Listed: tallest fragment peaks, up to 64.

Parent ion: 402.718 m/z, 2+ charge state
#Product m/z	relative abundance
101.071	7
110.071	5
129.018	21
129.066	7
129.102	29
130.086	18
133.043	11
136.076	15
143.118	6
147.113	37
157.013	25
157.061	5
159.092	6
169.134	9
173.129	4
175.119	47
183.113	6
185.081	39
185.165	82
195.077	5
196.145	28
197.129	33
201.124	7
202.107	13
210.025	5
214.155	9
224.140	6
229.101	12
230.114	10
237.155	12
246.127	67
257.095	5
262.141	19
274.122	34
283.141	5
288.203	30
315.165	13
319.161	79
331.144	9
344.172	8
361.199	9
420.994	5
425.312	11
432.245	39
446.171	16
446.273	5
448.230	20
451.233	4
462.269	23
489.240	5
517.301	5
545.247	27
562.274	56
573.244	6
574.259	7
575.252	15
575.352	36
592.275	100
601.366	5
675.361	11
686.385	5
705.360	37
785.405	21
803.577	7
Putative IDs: {"VIC(cam)IGDK": "low, 50%", "VLC(cam)IGDK": "low, 50%"}
The I/L forms fit the peaks equally well.
Neutral mass: 803.421 Da
Annotation for the leading candidate:
129.102,y1-H2O
130.086,y1-NH3
133.043,imm(C(cam))
147.113,y1
185.165,a2
262.141,y2
319.161,y3
331.144,C(cam)IG internal
432.245,y4
446.171,C(cam)IGD internal
574.259,y5-H2O
575.252,y5-NH3
592.275,y5
705.360,y6

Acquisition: The proteins were cleaved with trypsin. Run on Orbitrap Fusion Lumos.